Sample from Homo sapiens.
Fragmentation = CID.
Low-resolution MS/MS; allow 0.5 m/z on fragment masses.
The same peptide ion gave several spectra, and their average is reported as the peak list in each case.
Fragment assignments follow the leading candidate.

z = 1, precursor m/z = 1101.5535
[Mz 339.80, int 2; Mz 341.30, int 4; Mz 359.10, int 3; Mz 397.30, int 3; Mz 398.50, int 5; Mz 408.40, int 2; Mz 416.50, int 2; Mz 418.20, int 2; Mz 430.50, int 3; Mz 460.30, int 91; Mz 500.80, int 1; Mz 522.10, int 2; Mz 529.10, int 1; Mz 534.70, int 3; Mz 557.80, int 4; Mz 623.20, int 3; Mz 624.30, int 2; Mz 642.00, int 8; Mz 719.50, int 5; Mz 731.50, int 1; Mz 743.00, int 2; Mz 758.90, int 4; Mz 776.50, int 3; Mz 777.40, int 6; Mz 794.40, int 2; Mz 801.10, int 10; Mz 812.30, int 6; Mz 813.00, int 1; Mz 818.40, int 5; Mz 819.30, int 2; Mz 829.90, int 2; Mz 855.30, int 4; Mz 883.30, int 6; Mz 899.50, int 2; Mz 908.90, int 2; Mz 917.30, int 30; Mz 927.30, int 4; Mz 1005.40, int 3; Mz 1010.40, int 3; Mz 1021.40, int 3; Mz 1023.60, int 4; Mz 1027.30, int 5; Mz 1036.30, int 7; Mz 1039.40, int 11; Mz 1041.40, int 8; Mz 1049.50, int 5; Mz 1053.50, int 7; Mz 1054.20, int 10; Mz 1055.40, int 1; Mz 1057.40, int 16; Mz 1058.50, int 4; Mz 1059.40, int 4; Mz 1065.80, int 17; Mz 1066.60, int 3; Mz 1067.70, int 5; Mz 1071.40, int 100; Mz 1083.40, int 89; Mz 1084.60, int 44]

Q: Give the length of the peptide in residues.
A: It has 11 residues.

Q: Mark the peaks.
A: {"y4": 460.30, "y9": 917.30, "b7": 642.00, "prec-H2O": 1083.40}

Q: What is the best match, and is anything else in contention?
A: SPVVSGDTSPR 99%

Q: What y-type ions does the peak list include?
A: y4 and y9.

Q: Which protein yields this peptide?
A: Microtubule-associated protein tau (MAPT, P10636), residues 713 to 723.

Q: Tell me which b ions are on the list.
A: b7.